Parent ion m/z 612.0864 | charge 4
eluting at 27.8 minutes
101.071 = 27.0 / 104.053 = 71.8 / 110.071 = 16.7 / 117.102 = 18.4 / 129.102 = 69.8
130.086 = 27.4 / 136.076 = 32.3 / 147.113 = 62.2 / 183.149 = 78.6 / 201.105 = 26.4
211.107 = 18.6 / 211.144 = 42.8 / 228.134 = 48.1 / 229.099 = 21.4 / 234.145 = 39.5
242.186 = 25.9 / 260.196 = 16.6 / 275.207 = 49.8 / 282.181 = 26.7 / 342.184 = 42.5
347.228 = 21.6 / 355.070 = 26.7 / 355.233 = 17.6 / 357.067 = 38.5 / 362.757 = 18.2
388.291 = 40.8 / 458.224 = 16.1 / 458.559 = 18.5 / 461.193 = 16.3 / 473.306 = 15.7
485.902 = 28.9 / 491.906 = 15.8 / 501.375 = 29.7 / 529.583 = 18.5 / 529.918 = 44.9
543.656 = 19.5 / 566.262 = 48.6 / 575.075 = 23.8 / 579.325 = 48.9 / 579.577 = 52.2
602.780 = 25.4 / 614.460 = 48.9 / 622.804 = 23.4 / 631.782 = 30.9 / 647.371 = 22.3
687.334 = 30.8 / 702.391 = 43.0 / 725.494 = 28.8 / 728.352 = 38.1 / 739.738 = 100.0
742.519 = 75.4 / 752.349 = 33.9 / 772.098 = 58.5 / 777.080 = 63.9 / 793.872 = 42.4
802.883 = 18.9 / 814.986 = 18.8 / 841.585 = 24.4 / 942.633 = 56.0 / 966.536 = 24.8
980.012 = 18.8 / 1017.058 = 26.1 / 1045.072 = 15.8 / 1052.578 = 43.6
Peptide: MPLATSTDHGHNLQTVQLLIKK (firm)
PTMs: none
Molecular formula: C107H181N31O32S
Calculated mass: 2444.3210 Da
Precursor error: -1.8 ppm
Matched intensity: 62%
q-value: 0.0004
Protein match: Spectrin beta chain, non-erythrocytic 1 (SPTBN1, Q01082)
Organism: Homo sapiens
Observed mass: 2444.316 Da
Fragment annotation: Imm-Q = 101.071, Imm-M = 104.053, Imm-H = 110.071, y1-H2O = 129.102, y1-NH3 = 130.086, y1 = 147.113, internal PL-CO = 183.149, a2 = 201.105, internal PL = 211.144, internal NL = 228.134, b2 = 229.099, internal IK = 242.186, y2 = 275.207, internal PLA = 282.181, b3 = 342.184, internal QLL = 355.233, y3 = 388.291, y4 = 501.375, y14³⁺ = 543.656, y21⁴⁺ = 579.325, y21⁴⁺+i = 579.577, y5 = 614.460, b12²⁺ = 631.782, y6-NH3 = 725.494, y6 = 742.519, b14²⁺ = 752.349, y21³⁺ = 772.098, b15-H2O²⁺ = 793.872, b15²⁺ = 802.883, y14²⁺ = 814.986, y7 = 841.585, y8 = 942.633, y17²⁺ = 966.536, y18²⁺ = 1017.058, y19²⁺ = 1052.578

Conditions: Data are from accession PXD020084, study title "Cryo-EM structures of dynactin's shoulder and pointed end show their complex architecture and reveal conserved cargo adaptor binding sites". Sample species: Homo sapiens. Structural study of the dynactin complex combining cryo-EM with crosslinking mass spectrometry to build models of the shoulder and pointed end. Purified dynactin was crosslinked with BS3, digested, and crosslinked peptides were enriched by strong cation exchange and size exclusion chromatography fractionation before LC-MS/MS; crosslinks support subunit assignment. Sample details: run type: fraction series; material: purified dynactin complex from brain; treatment: BS3 crosslinking; dose: 1.5 mM BS3; time: 2 hours crosslinking at 4 °C; extract: peptide size exclusion crosslink enrichment; fraction: SEC fraction 10. Protease: trypsin. For these measurements the instrument was Orbitrap Fusion Lumos.